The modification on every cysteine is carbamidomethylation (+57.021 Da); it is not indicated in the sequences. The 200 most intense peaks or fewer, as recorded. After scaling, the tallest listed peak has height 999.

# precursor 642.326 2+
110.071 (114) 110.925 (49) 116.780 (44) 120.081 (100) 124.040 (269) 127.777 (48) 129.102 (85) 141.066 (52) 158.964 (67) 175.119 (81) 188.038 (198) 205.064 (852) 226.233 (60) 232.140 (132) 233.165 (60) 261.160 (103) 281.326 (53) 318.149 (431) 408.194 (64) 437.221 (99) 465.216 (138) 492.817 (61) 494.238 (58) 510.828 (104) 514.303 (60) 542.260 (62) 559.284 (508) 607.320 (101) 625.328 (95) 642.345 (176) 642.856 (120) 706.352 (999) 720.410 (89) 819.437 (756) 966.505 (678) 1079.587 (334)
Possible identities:
1) GM[Oxidation]LFIFPTEGR 0.99
Modifications: oxidation on M2
Molecular formula: C59H90N14O16S
Matched intensity: 75%
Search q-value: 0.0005
Measured neutral mass: 1282.637 Da
Residues whose order the peaks leave open: G1-M2, P7-E9
What each peak is: 706.352 y6; 205.064 b2; 819.437 y7; 966.505 y8; 559.284 y5; 318.149 b3; 1079.587 y9; 465.216 b4; 232.140 y2; 261.160 internal LF; 120.081 imm. F; 437.221 a4; 175.119 y1; 408.194 internal M[Oxidation]LF; 542.260 y5-NH3; 514.303 b5-CH4SO; 233.165 internal LF-CO; 141.066 b2-CH4SO

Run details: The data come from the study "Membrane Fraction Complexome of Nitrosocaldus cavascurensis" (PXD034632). Sample organism: Candidatus Nitrosocaldus cavascurensis. Recorded for this sample: material: cell membrane fraction; medium: freshwater medium with 1 mM ammonium chloride and 1 mM pyruvate; setting: bioreactor batch culture at 68 °C, pH 7.0; extract: n-dodecyl-beta-D-maltoside solubilized membrane proteins, blue-native PAGE gel bands. Enzyme used for proteolysis: trypsin. MS/MS acquired on Q Exactive HF. Where isotope peaks gave a fragment's charge, it was converted to its singly charged m/z.